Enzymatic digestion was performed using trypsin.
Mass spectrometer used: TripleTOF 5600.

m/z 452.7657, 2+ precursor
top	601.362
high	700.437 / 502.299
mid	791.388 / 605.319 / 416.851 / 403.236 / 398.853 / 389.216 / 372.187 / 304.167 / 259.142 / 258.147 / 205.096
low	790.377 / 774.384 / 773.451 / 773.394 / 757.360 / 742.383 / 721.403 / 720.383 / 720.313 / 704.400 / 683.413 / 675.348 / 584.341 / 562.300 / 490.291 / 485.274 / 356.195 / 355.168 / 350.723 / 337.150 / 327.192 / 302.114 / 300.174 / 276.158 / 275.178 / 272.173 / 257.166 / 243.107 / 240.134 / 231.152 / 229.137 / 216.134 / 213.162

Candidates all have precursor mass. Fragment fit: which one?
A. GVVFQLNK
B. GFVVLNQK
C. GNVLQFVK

Select B (GFVVLNQK). Matching b and y ions: 2 for A, 7 for B and 0 for C.

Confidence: almost certain, 99%
Assigned peaks:
700.437: y6
502.299: y4
389.216: y3
205.096: b2
304.167: b3
372.187: y3-NH3
258.147: y2-NH3
403.236: b4
584.341: y5-NH3
213.162: internal VL
356.195: internal LNQ
683.413: y6-NH3
350.723: y6++
485.274: y4-NH3